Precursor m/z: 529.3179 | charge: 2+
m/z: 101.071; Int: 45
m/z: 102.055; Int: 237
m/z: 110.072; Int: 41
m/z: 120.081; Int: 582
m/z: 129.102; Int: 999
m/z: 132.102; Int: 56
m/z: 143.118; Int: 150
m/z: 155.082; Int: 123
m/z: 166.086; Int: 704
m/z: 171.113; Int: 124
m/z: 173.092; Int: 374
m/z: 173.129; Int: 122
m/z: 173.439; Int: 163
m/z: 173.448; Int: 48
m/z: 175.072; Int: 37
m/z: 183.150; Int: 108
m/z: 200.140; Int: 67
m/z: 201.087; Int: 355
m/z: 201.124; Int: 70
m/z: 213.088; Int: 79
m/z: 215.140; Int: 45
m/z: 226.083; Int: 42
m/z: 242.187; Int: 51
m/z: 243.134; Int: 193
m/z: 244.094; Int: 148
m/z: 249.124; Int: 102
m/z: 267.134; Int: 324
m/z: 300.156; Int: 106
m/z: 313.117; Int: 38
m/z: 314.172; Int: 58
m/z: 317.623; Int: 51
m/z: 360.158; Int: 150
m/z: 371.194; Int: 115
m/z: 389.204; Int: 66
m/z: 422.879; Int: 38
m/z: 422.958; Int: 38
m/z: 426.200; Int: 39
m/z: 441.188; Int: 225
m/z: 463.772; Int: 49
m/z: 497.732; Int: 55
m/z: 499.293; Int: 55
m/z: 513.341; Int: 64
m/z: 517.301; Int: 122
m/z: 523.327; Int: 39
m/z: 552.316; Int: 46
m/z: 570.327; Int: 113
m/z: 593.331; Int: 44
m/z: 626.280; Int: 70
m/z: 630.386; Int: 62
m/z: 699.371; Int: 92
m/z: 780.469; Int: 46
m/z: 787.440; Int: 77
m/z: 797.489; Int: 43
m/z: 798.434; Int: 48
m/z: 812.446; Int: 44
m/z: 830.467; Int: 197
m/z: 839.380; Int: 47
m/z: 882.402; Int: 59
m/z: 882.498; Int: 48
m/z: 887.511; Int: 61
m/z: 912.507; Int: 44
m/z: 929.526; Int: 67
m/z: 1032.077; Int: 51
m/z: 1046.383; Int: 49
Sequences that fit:
  KVAELKQEL (90%)
Mods: none
Elemental formula: C47H84N12O15
Calculated monoisotopic mass: 1056.6179 Da
Matched intensity: 18%
Bonds covered: 7 of 8
From protein: Myocardin-related transcription factor A (MRTFA, Q969V6)
Protein positions: 351-359
Measured neutral mass: 1056.621 Da
Order not shown by the fragments: A3-E4
Fragment annotation: 101.071 -> Q immonium, 102.055 -> E immonium, 132.102 -> y1, 243.134 -> y2-H2O, 371.194 -> y3-H2O, 389.204 -> y3, 463.772 -> b8++, 499.293 -> y4-H2O, 517.301 -> y4, 523.327 -> b5-H2O, 630.386 -> y5, 780.469 -> b7-NH3, 797.489 -> b7, 812.446 -> y7-H2O, 830.467 -> y7, 912.507 -> y8-NH3, 929.526 -> y8

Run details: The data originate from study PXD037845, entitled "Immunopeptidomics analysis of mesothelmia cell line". Sample organism: Homo sapiens. Digestion: none; peptides measured without protease treatment. Tandem mass spectra were obtained on Orbitrap Fusion.